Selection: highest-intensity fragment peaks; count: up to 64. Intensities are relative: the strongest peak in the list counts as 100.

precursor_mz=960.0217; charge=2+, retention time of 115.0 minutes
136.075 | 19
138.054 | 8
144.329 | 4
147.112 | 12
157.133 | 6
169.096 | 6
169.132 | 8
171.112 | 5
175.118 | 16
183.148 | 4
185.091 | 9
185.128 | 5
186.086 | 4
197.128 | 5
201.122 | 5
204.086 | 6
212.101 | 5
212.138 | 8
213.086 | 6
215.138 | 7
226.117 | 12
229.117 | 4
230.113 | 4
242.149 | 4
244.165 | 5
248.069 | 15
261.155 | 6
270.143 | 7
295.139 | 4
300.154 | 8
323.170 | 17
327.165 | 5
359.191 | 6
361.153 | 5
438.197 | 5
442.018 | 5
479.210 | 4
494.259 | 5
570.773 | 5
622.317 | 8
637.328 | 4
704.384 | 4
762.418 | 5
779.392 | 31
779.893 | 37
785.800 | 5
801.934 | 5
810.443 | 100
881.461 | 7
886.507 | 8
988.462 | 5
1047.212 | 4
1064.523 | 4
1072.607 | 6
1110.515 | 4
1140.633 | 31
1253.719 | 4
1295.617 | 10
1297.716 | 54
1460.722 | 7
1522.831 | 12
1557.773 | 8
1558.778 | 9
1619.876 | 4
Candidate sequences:
1. ALDPPQPQSVSNAVNLLR (90%)
Molecular formula: C83H139N25O27 | Calculated monoisotopic mass: 1918.0272 Da | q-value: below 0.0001 | Measured neutral mass: 1918.029 Da | Residues the ladder does not order: A1-L2, P7-Q8, S9-V10, S11-L17
Interpreted peaks: {"y1": 175.118, "y8": 886.507, "y10": 1072.607, "y12": 1297.716, "y14": 1522.831, "y15": 1619.876, "y15(2+)": 810.443, "b2": 185.128, "b3": 300.154, "b5": 494.259, "b6": 622.317, "y13-H2O(2+)": 704.384, "y15-NH3(2+)": 801.934, "a2": 157.133, "int(PPQ)": 323.170, "int(DPPQ)": 438.197, "int(PQPQSV)": 637.328}

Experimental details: Biological source: Sparus aurata. The sample: material: skin mucus; treatment: hypoxia. Protein digestion was performed with trypsin. The measurements were made on Q Exactive.